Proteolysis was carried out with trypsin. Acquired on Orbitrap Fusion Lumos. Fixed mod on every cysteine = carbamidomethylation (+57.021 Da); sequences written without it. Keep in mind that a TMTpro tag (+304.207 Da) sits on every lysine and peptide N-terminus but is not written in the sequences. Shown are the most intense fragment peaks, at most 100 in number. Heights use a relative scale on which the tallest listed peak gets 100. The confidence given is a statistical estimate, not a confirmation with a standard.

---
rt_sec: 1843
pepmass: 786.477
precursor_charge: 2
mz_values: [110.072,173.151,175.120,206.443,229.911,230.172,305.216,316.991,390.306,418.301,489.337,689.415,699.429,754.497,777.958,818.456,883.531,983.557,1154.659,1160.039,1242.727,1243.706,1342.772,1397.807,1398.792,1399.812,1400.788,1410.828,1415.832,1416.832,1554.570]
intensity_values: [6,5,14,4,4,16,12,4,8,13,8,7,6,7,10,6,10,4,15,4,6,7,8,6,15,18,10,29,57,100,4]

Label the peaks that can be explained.
- 175.120: y1 +R
- 754.497: y3 +FK
- 883.531: y4 +E
- 1154.659: y7 +AAE
- 418.301: b1 +L
- 489.337: b2 +A
- 689.415: b4 +AE
- 818.456: b5 +E
- 1397.807: b7 +FK
- 699.429: b7++
- 390.306: a1
- 777.958: precursor-NH3++
- 305.216: intact tag

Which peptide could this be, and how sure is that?
1. LAAEEFKR, 0.99

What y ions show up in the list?
y1, y3, y4 and y7.